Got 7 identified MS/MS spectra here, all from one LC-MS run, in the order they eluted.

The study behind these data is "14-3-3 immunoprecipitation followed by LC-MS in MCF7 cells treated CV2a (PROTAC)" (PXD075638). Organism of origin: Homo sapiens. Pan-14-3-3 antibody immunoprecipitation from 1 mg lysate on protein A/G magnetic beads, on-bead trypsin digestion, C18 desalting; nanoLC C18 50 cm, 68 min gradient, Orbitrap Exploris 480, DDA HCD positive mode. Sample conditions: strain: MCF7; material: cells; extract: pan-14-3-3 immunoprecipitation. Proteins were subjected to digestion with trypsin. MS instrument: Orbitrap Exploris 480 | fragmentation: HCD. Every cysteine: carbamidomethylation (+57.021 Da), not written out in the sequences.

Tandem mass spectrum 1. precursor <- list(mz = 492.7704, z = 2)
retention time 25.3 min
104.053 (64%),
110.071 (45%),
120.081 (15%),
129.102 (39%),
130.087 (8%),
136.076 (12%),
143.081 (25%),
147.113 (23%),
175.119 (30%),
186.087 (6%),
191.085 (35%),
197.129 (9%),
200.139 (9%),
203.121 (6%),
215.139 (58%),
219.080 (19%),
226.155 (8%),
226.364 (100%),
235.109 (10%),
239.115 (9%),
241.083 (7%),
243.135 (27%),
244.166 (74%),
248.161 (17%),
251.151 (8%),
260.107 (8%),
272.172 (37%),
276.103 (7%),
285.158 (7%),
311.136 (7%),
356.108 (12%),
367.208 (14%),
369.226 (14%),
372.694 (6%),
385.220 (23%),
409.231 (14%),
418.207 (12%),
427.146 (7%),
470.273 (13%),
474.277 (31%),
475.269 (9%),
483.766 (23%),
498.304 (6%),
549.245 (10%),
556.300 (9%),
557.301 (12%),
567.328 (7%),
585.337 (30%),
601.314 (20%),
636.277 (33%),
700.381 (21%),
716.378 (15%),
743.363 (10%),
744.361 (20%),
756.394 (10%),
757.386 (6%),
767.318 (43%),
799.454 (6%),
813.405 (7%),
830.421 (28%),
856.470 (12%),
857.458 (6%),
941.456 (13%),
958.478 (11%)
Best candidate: QGVVMTPPR
Confidence: almost certain
Modified residues: none
Molecular formula: C42H73N13O12S
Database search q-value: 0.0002
Species: Homo sapiens
Ions assigned: imm M (104.053), y2 (272.172), y1 (175.119), p-H2O++ (483.766), y6 (700.381), y5 (601.314), y3 (369.226), y4 (470.273), y8 (856.470), b3 (285.158), b2 (186.087), y7 (799.454)
Further peaks fit a co-eluting peptide: LESGMQNMSIHTK, 3+, precursor 492.57. Ions: y1 (147.113), b2 (243.135), y2 (248.161), y3 (385.220), y4 (498.304), y5 (585.337), y6 (716.378), y7 (830.421), y8 (958.478)

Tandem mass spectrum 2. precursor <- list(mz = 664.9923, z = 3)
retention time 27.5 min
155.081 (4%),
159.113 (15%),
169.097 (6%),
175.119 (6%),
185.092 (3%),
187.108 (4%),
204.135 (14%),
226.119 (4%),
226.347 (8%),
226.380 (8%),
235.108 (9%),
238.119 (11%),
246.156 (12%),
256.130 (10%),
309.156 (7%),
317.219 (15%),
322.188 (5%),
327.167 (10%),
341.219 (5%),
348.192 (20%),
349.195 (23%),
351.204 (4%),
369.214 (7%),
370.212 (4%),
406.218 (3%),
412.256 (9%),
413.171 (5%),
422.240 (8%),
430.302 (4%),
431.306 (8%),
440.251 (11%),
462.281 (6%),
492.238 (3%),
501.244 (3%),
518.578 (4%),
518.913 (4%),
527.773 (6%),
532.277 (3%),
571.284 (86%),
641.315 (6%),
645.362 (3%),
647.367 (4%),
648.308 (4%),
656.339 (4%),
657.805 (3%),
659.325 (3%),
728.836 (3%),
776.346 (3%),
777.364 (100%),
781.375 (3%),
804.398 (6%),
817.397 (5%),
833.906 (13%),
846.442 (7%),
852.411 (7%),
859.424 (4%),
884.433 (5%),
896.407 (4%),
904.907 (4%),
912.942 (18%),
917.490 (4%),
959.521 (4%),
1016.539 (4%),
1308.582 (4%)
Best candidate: APGTLPEADPSARPEEEAR
Confidence: highly likely
Modified residues: none
Molecular formula: C83H133N25O32
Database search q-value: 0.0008
Species: Homo sapiens
Ions assigned: y14++ (777.364), y10++ (571.284), y17++ (912.942), y15++ (833.906), y2 (246.156), b5 (440.251), PGT-H2O internal (238.119), PGT internal (256.130), b4 (327.167), a5 (412.256), b5-H2O (422.240), b4-H2O (309.156), b9 (852.411), PGTL internal (369.214), y1 (175.119), y18+++ (641.315), b2 (169.097), y16++ (884.433), PG internal (155.081), b3 (226.119), y13++ (728.836), PS internal (185.092)

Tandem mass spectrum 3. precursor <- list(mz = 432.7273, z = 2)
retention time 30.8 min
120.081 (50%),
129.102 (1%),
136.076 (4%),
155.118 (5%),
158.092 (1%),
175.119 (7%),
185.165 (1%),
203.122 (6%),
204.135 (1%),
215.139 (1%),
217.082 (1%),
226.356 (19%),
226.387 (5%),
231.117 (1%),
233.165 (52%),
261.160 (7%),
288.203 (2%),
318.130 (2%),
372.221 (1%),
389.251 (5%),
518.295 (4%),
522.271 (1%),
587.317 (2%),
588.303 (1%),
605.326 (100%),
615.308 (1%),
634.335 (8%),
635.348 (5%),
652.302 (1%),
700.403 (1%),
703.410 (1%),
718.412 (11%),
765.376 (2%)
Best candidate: VMSVCLR
Confidence: highly likely
Modified residues: only the fixed ones
Molecular formula: C35H65N11O10S2
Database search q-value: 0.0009
Species: Homo sapiens
Ions assigned: y5 (634.335), y1 (175.119), a2 (203.122), y6 (765.376), y2 (288.203), b2 (231.117), y1-NH3 (158.092)

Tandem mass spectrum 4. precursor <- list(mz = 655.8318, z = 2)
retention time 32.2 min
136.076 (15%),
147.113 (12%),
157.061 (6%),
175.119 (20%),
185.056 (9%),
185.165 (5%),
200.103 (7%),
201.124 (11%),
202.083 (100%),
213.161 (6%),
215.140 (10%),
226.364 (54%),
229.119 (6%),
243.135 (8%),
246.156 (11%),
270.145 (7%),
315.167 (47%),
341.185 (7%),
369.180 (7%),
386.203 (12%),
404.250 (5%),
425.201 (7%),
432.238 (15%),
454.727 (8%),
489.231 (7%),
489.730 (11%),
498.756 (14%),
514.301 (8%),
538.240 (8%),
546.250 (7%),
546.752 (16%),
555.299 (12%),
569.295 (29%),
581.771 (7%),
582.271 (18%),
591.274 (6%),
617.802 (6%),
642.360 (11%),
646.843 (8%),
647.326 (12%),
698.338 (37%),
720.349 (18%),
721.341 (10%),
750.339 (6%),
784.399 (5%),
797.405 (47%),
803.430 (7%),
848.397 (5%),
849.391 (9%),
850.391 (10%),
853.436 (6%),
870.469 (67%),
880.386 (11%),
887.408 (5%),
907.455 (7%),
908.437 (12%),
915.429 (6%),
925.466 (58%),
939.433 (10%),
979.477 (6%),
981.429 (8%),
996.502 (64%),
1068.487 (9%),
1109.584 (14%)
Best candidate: SNLAQVEHWAR
Confidence: almost certain
Modified residues: none
Molecular formula: C57H87N19O17
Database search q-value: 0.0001
Species: Homo sapiens
Ions assigned: b2 (202.083), y8 (996.502), y7 (925.466), b3 (315.167), y6 (797.405), y5 (698.338), y4 (569.295), y1 (175.119), y3 (432.238), y8++ (498.756), y9 (1109.584), b4 (386.203), p-NH3++ (647.326), y7-NH3 (908.437), y9++ (555.299), y2 (246.156), VE-CO internal (201.124), b2-NH3 (185.056), y7-NH3++ (454.727), b4-NH3 (369.180), y7-H2O (907.455), AQ internal (200.103), VE internal (229.119), y8-NH3 (979.477)

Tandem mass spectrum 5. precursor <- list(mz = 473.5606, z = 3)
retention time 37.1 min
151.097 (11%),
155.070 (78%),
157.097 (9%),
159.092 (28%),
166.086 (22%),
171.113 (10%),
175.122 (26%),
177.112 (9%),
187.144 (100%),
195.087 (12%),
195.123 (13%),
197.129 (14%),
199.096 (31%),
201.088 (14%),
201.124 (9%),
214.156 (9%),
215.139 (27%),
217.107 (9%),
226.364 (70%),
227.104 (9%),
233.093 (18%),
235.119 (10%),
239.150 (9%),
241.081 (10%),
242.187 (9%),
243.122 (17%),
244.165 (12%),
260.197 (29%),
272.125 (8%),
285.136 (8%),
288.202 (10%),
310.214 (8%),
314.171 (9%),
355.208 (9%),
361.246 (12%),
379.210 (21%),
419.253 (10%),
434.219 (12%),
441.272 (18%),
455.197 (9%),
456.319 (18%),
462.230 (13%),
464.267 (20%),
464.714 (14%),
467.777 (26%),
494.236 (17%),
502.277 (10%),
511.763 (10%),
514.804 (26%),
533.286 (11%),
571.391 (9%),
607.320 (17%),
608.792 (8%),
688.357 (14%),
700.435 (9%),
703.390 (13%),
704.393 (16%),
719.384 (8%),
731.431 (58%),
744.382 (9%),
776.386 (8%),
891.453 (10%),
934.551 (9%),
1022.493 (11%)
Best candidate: TTGHMFHIDFGR
Confidence: highly likely
Modified residues: none
Molecular formula: C63H91N19O17S
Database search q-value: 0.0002
Species: Homo sapiens
Ions assigned: b4++ (199.096), y1 (175.122), y3 (379.210), y4 (494.236), y5 (607.320), y8 (1022.493), y7 (891.453), y6 (744.382), y10++ (608.792)

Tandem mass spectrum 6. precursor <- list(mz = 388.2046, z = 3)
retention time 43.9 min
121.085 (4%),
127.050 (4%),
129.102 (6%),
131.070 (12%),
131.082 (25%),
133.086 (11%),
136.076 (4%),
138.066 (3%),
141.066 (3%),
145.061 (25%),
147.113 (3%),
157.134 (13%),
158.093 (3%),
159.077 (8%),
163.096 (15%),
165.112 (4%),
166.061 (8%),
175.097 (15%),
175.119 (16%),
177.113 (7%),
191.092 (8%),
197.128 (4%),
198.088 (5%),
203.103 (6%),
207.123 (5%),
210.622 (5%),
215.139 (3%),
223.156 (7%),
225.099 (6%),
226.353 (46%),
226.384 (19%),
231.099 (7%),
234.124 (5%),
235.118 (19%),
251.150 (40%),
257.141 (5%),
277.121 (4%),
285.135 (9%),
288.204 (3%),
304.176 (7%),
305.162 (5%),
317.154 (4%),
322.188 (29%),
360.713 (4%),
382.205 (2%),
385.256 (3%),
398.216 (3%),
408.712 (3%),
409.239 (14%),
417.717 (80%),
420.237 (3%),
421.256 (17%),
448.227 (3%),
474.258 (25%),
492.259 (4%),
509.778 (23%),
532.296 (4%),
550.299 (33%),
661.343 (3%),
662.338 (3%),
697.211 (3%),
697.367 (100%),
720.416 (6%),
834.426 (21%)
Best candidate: GSALHFEVFR
Confidence: almost certain
Modified residues: none
Molecular formula: C54H79N15O14
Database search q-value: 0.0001
Species: Homo sapiens
Ions assigned: y5 (697.367), y6++ (417.717), LH internal (251.150), y4 (550.299), y2 (322.188), y7++ (474.258), SA-CO internal (131.082), b2 (145.061), y8++ (509.778), y6 (834.426), y3 (421.256), y1 (175.119), HF internal (285.135), SA internal (159.077), LH-CO internal (223.156), y2-H2O (304.176), b3-H2O (198.088), y2-NH3 (305.162), HF-CO internal (257.141), b2-H2O (127.050), FE internal (277.121), b5-H2O (448.227), y6-H2O++ (408.712), y1-NH3 (158.093), SA-H2O internal (141.066), LHF internal (398.216), p-H2O+++ (382.205)

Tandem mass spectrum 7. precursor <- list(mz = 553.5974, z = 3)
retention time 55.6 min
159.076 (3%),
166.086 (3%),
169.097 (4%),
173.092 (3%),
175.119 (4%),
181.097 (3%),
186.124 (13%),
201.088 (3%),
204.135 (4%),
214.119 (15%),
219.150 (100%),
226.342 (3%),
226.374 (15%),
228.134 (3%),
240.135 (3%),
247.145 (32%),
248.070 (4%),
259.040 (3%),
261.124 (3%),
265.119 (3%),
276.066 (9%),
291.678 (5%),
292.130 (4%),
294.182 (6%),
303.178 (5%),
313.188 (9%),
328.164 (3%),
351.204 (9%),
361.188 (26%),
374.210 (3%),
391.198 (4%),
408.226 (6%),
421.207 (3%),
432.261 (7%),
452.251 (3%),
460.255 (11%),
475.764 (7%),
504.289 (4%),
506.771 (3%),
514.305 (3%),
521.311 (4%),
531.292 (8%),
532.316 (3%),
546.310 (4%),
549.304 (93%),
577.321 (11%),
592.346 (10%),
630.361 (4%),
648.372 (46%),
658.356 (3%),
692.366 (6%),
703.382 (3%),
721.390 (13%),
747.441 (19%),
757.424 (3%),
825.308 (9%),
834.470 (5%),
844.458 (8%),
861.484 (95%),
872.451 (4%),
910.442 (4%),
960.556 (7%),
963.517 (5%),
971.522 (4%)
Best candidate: DCYEKEIEALNFK
Confidence: highly likely
Modified residues: only the fixed ones
Molecular formula: C73H111N17O25S
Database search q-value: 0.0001
Species: Homo sapiens
Ions assigned: y6 (721.390), y5 (592.346), b6 (825.308), b2 (276.066), y11++ (692.366), y3 (408.226), y2 (294.182), y8 (963.517), y7 (834.470), y4 (521.311), a2 (248.070), y9++ (546.310), y3-NH3 (391.198), y6-H2O (703.382)
Further peaks fit a co-eluting peptide: FVNVVPTFGK, 2+, precursor 554.31. Ions: y2 (204.135), b2 (247.145), y3 (351.204), b3 (361.188), y4 (452.251), b4 (460.255), y5 (549.304), y6 (648.372), y7 (747.441), b7 (757.424), y8 (861.484), y9 (960.556)